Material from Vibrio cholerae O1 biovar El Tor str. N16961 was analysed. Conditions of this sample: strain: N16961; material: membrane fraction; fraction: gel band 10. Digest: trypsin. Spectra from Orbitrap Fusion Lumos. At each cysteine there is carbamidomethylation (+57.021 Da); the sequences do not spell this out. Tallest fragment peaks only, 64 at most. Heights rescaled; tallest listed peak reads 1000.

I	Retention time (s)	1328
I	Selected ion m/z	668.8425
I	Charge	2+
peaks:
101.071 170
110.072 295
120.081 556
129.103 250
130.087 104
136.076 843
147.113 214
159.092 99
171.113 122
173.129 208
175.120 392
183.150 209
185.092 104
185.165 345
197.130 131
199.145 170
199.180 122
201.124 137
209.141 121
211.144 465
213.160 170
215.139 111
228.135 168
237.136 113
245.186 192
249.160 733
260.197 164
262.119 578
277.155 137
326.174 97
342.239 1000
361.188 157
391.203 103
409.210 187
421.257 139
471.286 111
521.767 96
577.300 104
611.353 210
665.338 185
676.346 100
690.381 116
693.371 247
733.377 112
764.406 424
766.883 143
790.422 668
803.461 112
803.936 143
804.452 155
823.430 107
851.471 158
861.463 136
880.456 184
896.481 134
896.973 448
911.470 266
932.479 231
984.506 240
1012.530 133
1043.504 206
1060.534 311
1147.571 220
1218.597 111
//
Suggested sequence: YIQDEEWILK - fairly high, 90%
Mods: none
Elemental formula: C63H93N13O19
Theoretical neutral mass: 1335.6711 Da
Precursor mass error: -0.5 ppm
Explained intensity: 24%
Cleavages seen: 4 of 9
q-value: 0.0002
Annotation:
101.071,imm. Q
129.103,y1-H2O
130.087,y1-NH3
136.076,imm. Y
147.113,y1
159.092,imm. W
249.160,a2
260.197,y2
277.155,b2
521.767,y8-H2O++
932.479,y7
1043.504,y8-NH3
1060.534,y8
Likely interfering peptide: FNVLGGSLAYGHPFAATGAR [z=3] - y1 175.120, b2 262.119, b3 361.188, y7 693.371, y8 790.422, y10 984.506, y11 1147.571, y12 1218.597